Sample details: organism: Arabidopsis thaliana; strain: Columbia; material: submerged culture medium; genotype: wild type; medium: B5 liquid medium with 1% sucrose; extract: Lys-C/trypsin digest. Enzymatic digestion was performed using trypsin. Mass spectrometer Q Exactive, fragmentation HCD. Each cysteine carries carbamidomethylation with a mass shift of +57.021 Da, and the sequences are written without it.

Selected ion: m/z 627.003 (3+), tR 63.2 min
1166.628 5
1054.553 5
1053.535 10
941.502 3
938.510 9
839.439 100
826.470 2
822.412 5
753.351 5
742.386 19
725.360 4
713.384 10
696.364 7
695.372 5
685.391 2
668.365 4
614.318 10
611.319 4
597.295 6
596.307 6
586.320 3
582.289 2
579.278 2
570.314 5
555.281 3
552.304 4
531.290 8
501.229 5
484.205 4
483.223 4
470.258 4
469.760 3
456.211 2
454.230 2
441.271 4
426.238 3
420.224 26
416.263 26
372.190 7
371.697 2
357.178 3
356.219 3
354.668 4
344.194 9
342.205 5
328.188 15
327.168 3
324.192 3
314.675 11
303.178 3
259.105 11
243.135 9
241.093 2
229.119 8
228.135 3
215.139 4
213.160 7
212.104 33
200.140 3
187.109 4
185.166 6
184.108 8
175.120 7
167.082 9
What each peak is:
* 175.120 = y1
* 184.108 = internal PN-28
* 185.166 = internal LV-28
* 200.140 = internal NI-28
* 212.104 = internal PN
* 213.160 = internal LV
* 215.139 = internal IE-28
* 228.135 = internal NI
* 229.119 = internal LD
* 241.093 = b3-18
* 243.135 = internal IE
* 259.105 = b3
* 303.178 = y2
* 314.675 = y5^2
* 324.192 = internal ELV-18
* 328.188 = internal VLD
* 342.205 = internal ELV
* 344.194 = a4
* 356.219 = internal IEL
* 357.178 = internal NIE
* 371.697 = y6^2
* 372.190 = b4
* 416.263 = y3
* 420.224 = y7^2
* 441.271 = internal LVLD
* 454.230 = internal PDLQ
* 469.760 = y8^2
* 470.258 = y8^2 13C
* 483.223 = b5-18
* 484.205 = b5-17
* 501.229 = b5
* 531.290 = y4
* 586.320 = a6
* 596.307 = b6-18
* 597.295 = b6-17
* 611.319 = y5-17
* 614.318 = b6
* 685.391 = a7
* 695.372 = b7-18
* 696.364 = b7-17
* 713.384 = b7
* 725.360 = y6-17
* 742.386 = y6
* 822.412 = y7-17
* 826.470 = b8
* 839.439 = y7
* 938.510 = y8
* 941.502 = b9
* 1053.535 = y9
* 1166.628 = y10
Putative peptide: GSNIELVLDVPNPDLQR (99%)
Modified residues: none | Calculated mass: 1877.9847 Da | Intensity explained: 90% | Bonds covered: 14 of 16 | Order not shown by the fragments: G1-N3